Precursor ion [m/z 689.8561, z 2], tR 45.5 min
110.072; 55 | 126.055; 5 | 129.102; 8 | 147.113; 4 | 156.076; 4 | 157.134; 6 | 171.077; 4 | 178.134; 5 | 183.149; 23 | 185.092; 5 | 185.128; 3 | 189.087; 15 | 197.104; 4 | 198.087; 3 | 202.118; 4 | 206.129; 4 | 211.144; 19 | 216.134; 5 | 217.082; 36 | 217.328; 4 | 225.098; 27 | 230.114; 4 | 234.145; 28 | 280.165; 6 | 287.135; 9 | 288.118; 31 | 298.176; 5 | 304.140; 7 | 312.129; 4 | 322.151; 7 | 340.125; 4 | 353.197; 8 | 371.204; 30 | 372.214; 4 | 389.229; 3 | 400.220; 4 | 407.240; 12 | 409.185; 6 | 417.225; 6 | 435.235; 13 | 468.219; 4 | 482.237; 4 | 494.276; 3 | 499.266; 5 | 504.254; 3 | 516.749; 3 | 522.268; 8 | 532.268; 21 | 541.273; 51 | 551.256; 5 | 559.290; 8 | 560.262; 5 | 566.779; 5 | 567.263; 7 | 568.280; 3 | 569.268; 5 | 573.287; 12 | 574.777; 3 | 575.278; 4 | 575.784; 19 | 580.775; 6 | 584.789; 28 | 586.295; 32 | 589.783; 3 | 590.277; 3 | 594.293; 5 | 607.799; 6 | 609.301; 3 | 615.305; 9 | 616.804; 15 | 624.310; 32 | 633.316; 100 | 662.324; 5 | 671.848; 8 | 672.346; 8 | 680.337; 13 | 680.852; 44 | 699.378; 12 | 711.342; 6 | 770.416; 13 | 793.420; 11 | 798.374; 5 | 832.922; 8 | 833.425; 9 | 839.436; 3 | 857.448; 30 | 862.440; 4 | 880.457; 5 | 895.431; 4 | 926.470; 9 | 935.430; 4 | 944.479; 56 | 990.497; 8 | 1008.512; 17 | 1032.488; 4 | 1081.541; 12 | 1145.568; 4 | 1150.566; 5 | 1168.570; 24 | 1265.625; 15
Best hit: LPSHSSAISQHSK
How sure: 99%
Theoretical neutral mass: 1377.7001 Da | Precursor mass error: -1.8 ppm | Matched intensity: 78% | Backbone bonds with an ion: 12 of 12 | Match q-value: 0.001 | Termini: one end was not made by the enzyme
Fragment ions:
| m/z | ion |
|---|---|
| 147.11 | y1 |
| 234.15 | y2 |
| 371.20 | y3 |
| 499.27 | y4 |
| 586.30 | y5 |
| 699.38 | y6 |
| 770.42 | y7 |
| 857.45 | y8 |
| 944.48 | y9 |
| 1081.54 | y10 |
| 541.27 | y10^2+ |
| 1168.57 | y11 |
| 584.79 | y11^2+ |
| 1265.63 | y12 |
| 633.32 | y12^2+ |
| 211.14 | b2 |
| 298.18 | b3 |
| 435.24 | b4 |
| 522.27 | b5 |
| 609.30 | b6 |
| 680.34 | b7 |
| 793.42 | b8 |
| 880.46 | b9 |
| 1008.51 | b10 |
| 1145.57 | b11 |
| 573.29 | b11^2+ |
| 616.80 | b12^2+ |
| 129.10 | y1-18 |
| 216.13 | y2-18 |
| 353.20 | y3-18 |
| 482.24 | y4-17 |
| 568.28 | y5-18 |
| 569.27 | y5-17 |
| 839.44 | y8-18 |
| 926.47 | y9-18 |
| 532.27 | y10-18^2+ |
| 1150.57 | y11-18 |
| 575.78 | y11-18^2+ |
| 624.31 | y12-18^2+ |
| 280.17 | b3-18 |
| 417.23 | b4-18 |
| 504.25 | b5-18 |
| 662.32 | b7-18 |
| 862.44 | b9-18 |
| 990.50 | b10-18 |
| 607.80 | b12-18^2+ |
| 183.15 | a2 |
| 407.24 | a4 |
| 680.85 | parent-18^2+ |
| 157.13 | internal AI-28 |
| 185.09 | internal PS |
| 185.13 | internal AI |
| 197.10 | internal SH-28 |
| 225.10 | internal SH |
| 304.14 | internal PSH-18 |
| 312.13 | internal SHS |
| 322.15 | internal PSH |
| 400.22 | internal AISQ |
| 409.19 | internal PSHS |
| 110.07 | imm H |

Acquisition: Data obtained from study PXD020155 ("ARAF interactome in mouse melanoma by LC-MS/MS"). Species of origin: Mus musculus. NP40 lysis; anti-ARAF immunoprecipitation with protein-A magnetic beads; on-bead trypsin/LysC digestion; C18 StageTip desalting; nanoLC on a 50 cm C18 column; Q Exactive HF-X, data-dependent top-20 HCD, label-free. Enzymatic digestion was performed using trypsin. Setup: Q Exactive HF-X, HCD.